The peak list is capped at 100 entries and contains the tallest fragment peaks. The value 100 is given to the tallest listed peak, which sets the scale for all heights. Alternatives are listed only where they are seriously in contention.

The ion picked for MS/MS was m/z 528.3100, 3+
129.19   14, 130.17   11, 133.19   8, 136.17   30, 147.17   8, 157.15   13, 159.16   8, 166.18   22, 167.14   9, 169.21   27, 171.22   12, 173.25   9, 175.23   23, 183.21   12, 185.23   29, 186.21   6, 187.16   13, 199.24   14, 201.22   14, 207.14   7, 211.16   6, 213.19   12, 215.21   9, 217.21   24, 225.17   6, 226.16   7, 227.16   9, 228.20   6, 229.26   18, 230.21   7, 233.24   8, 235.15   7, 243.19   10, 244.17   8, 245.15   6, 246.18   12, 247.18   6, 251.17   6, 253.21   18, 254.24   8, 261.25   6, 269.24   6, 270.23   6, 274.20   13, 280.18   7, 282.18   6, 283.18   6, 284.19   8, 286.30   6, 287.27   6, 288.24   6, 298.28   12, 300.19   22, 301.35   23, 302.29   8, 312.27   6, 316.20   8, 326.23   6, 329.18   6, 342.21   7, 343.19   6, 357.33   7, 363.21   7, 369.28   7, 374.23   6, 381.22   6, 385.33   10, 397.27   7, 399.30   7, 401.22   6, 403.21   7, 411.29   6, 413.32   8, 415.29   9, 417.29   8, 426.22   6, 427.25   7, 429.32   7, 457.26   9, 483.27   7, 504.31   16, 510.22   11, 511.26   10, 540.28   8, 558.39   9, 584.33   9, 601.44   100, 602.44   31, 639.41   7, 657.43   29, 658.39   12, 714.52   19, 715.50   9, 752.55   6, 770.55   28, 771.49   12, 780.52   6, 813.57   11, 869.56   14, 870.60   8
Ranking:
* KNVDTVLVLPSIER (very strong, 99%)
Elemental formula: C70H123N19O22; Monoisotopic mass: 1581.9090 Da; Precursor mass error: -0.5 ppm; Share of listed intensity explained: 37%; Bond coverage: 11 of 13; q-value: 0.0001; Precursor neutral mass: 1581.908 Da; Order taken from the database: K1-N2, I12-E13
Fragment annotation: 175.23 -> y1, 215.21 -> a2, 229.26 -> b4++, 243.19 -> b2, 287.27 -> y2-NH3, 301.35 -> y5++, 342.21 -> b3, 399.30 -> y3-H2O, 417.29 -> y3, 457.26 -> b4, 504.31 -> y4, 558.39 -> b5, 601.44 -> y5, 602.44 -> y5 isotope, 639.41 -> b6-H2O, 657.43 -> b6, 658.39 -> b6 isotope, 714.52 -> y6, 715.50 -> y6 isotope, 752.55 -> b7-H2O, 770.55 -> b7, 771.49 -> b7 isotope, 813.57 -> y7, 869.56 -> b8, 870.60 -> b8 isotope

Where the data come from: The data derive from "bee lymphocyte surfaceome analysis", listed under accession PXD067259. Taxon: Apis mellifera. Sample conditions: material: hemocytes; extract: cell-surface tryptic shaving peptides. Peptides were produced with trypsin as the protease. Fragmentation: HCD; instrument: Orbitrap Exploris 240. Fragment tolerance: 0.5 m/z.